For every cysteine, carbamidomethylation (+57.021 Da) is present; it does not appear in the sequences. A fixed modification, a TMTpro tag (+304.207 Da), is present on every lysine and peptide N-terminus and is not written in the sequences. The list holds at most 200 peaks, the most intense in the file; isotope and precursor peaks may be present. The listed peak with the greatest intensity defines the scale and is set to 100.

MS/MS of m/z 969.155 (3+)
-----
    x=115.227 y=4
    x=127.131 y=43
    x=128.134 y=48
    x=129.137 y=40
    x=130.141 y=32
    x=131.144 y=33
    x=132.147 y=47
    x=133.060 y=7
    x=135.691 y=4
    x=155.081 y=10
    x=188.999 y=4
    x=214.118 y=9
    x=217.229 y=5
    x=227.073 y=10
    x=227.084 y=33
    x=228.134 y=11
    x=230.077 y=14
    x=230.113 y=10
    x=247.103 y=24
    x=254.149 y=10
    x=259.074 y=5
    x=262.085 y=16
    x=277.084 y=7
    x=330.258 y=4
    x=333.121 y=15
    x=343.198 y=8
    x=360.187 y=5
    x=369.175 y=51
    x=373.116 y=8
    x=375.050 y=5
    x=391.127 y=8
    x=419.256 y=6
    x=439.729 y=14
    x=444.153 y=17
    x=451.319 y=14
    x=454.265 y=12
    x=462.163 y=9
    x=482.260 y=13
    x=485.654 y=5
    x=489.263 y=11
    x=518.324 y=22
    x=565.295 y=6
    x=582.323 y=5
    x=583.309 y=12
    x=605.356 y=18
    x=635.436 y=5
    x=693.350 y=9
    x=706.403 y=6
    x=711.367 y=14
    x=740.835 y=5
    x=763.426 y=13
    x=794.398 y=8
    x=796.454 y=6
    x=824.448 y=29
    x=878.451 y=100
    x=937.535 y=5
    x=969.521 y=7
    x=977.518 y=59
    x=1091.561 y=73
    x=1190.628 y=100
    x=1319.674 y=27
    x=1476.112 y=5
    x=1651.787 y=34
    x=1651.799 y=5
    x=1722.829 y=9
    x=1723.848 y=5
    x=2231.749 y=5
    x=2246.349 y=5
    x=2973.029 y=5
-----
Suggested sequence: NVSTGDVNVEM(+15.99)NAAPGVDLTQLLNN 95%
Chemical formula: C115[13C]7H202N32[15N]2O45S
Theoretical neutral mass: 2904.4460 Da
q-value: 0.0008
Peptide ends: one end was not made by the enzyme
Order not fixed by the main ion series: M11-A13, P15-L22
Peak identities:
127.131 tag reporter
128.134 tag reporter
129.137 tag reporter
130.141 tag reporter
131.144 tag reporter
132.147 tag reporter
155.081 PG internal
214.118 VN internal
228.134 LN internal
230.077 y2-NH3
230.113 TQ internal
247.103 y2
254.149 PGV internal
259.074 EM(+15.99)-H2O internal
262.085 M(+15.99)N internal
277.084 EM(+15.99) internal
333.121 M(+15.99)NA internal
343.198 LTQ internal
360.187 y3
369.175 PGVD internal
373.116 EM(+15.99)N-H2O internal
391.127 EM(+15.99)N internal
419.256 b1
462.163 EM(+15.99)NA internal
482.260 PGVDL internal
518.324 b2
583.309 PGVDLT internal
605.356 b3
706.403 b4
763.426 b5
878.451 b6
977.518 b7
1091.561 b8
1190.628 b9
1319.674 b10
1651.787 b13
1722.829 b14

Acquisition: The sample material stems from Rattus norvegicus. Sample conditions: material: primary neurons. Digested with trypsin. Instrument | Orbitrap Exploris 480. The software merged each recognised isotope cluster into one peak at charge 1.